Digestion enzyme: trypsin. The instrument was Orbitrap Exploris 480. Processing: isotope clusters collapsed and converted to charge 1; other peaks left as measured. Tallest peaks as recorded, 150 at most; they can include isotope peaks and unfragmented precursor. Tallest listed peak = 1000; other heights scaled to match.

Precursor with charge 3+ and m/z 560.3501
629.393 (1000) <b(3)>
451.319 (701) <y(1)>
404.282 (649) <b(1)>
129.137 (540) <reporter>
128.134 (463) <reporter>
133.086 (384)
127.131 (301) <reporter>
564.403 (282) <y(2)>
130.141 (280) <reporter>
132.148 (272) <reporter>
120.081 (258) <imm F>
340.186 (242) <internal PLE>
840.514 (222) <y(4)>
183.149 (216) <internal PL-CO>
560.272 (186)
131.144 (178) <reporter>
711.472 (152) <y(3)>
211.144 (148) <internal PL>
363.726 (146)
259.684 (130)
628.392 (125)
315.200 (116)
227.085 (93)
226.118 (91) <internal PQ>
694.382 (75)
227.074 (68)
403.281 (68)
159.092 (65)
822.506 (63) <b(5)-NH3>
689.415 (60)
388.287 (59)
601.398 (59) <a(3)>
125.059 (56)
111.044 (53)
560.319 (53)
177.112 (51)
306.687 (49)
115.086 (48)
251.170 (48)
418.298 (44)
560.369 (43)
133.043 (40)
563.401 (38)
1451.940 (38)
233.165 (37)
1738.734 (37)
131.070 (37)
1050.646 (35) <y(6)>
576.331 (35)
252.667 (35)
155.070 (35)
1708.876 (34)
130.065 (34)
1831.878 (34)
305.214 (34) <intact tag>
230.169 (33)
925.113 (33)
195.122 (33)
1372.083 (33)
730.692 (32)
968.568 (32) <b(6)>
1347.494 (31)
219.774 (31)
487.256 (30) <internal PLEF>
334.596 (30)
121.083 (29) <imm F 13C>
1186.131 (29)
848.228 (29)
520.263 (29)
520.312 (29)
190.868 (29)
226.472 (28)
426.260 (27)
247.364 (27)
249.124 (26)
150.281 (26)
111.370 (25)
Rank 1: [TMTpro]-VPQPLEFLK[TMTpro]
Confidence: 0.99
Close rivals: nothing close
PTMs: a TMTpro tag on the N-terminus and a TMTpro tag on K9
Theoretical neutral mass: 1678.0315 Da
Error: -1.8 ppm
Matched intensity: 68%
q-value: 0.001